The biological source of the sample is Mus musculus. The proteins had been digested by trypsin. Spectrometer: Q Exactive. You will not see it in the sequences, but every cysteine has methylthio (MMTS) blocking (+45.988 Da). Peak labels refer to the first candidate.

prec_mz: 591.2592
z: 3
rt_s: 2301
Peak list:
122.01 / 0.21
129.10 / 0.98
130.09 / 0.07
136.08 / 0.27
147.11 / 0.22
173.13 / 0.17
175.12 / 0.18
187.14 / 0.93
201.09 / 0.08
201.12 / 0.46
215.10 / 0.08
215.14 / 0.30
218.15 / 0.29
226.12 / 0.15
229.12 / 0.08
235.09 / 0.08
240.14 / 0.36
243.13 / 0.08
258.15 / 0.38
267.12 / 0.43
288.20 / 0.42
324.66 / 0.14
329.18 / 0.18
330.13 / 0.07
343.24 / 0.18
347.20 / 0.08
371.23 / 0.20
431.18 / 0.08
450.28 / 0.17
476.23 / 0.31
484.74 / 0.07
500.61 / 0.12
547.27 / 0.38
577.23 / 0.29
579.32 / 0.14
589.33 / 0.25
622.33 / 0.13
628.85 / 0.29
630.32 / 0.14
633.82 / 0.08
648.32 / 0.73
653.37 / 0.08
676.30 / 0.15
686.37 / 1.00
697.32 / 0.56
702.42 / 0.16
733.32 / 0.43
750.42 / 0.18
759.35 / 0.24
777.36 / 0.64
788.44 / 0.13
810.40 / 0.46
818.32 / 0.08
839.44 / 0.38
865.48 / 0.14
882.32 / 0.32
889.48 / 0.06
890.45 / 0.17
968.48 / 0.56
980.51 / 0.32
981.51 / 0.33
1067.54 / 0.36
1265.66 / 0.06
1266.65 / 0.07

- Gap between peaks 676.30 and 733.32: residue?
  The gap is 57.02, which matches glycine (G), residue mass 57.02.

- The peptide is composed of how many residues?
  Length: 16 residues.

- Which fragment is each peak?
  147.11,y1 +K
218.15,y2 +A
347.20,y3 +E
476.23,y4 +E
547.27,y5 +A
648.32,y6 +T
777.36,y7 +E
890.45,y8 +L
577.23,b5
676.30,b6 +V
733.32,b7 +G
882.32,b8 +C
129.10,y1-H2O
130.09,y1-NH3
201.12,y2-NH3
329.18,y3-H2O
630.32,y6-H2O
759.35,y7-H2O
818.32,b8-CH4SO
330.13,internal-AEE
431.18,internal-ETAE

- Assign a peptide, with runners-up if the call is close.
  {"KM(ox)EDGVGCLETAEEAK": "99%"}
Another precursor seems to contribute: ISGLIYEETR (2+, m/z 590.82): y1 175.12, b3 258.15, b4 371.23, y5 697.32, y6 810.40, y9 1067.54